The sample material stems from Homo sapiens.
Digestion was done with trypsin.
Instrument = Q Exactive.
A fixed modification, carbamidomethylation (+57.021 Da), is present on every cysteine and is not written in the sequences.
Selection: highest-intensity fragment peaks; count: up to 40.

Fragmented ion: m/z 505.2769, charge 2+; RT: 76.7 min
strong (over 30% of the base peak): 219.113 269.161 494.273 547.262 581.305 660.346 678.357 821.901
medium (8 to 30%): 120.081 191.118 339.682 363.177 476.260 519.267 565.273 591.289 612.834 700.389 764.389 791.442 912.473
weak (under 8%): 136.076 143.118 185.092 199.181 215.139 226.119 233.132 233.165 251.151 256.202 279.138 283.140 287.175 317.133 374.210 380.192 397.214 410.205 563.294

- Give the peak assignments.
  y6 678.36
y4 494.27
b2 219.11
y5 581.31
y2 269.16
y6-H2O 660.35
internal PSPQH 547.26
y7 791.44
y6^2 339.68
a2 191.12
Imm-F 120.08
y4-H2O 476.26
internal PQH 363.18
y3-NH3 380.19
internal PSPQ 410.21
y5-H2O 563.29
internal PQ 226.12
internal PS 185.09
y2-H2O 251.15

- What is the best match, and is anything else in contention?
  - FALPSPQHI, probability 0.99

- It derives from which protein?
  NADH-cytochrome b5 reductase 3 (CYB5R3, P00387), residues 62 to 70.

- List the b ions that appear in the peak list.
  b2.